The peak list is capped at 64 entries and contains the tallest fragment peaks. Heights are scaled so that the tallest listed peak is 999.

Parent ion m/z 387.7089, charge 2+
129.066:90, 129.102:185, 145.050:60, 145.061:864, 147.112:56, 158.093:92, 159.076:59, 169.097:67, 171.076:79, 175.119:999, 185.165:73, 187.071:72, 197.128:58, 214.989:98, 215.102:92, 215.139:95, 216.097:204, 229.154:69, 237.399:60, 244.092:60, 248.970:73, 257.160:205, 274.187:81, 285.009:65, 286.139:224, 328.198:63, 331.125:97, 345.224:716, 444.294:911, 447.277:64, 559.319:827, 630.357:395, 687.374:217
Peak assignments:
* 175.119 = y1
* 274.187 = y2
* 345.224 = y3
* 444.294 = y4
* 559.319 = y5
* 630.357 = y6
* 687.374 = y7
* 145.061 = b2
* 216.097 = b3
* 331.125 = b4
* 158.093 = y1-NH3
* 257.160 = y2-NH3
* 328.198 = y3-NH3
* 129.066 = int. GA
* 159.076 = int. AD-CO
* 187.071 = int. AD
* 215.102 = int. DV
* 244.092 = int. GAD
* 286.139 = int. ADV
Candidates:
1. SGADVAVR (prob. 0.99)
Molecular formula: C31H55N11O12
Precursor error: +0.1 ppm
Cleavages seen: 7 of 7
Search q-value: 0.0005
Observed mass: 773.403 Da
Peptide ends: one end was not made by the enzyme
Order not fixed by the main ion series: none

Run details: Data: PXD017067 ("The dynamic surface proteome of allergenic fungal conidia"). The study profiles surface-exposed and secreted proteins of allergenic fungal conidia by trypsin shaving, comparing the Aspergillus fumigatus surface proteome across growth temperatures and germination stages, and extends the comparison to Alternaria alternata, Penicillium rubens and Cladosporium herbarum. The sample: material: resting conidia. Cleavage enzyme: trypsin. Data acquired on Q Exactive.